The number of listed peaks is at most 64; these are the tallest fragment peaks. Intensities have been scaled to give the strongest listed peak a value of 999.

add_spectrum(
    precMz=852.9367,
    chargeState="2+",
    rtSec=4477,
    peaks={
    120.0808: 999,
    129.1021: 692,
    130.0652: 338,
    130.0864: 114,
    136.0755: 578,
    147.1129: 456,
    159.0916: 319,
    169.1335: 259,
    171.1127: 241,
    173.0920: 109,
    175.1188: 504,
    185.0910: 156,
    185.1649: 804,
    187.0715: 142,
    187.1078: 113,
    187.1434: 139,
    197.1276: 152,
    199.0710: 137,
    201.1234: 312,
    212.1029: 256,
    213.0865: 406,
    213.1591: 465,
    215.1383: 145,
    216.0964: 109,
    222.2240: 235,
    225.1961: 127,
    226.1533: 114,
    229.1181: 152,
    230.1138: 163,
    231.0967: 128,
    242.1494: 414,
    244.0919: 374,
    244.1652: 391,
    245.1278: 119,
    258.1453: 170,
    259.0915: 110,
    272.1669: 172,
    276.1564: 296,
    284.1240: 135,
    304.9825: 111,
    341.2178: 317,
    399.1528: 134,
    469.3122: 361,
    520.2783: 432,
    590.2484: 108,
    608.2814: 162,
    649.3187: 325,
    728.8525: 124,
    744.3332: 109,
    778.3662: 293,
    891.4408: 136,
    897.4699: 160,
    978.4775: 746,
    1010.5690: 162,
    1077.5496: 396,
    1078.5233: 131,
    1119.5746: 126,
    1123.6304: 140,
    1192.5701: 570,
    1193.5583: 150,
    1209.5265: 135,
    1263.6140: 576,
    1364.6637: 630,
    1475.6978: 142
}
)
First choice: VLQTADVSIEEMIEK [very high, 99%]
PTMs: none | Elemental formula: C73H125N17O27S | Theoretical neutral mass: 1703.8652 Da | Explained intensity: 43% | Backbone bonds with an ion: 12 of 14 | Protein's organism: Mus musculus | Measured neutral mass: 1703.859 Da
Peak labels:
- a2, 185.1649
- y8, 978.4775
- y1-H2O, 129.1021
- y12, 1364.6637
- y11, 1263.6140
- y10, 1192.5701
- b2, 213.1591
- y1, 147.1129
- y4, 520.2783
- y9, 1077.5496
- y5, 649.3187
- b3, 341.2178
- y2, 276.1564
- y6, 778.3662
- y2-H2O, 258.1453
- y13-NH3, 1475.6978
- y7, 891.4408
- y1-NH3, 130.0864

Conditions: This sample is of Mus musculus origin. Sample details: material: male germ cells; time: round spermatids; fraction: fraction 1. Protein digestion was performed with trypsin. Run on Q Exactive HF, fragmented with HCD.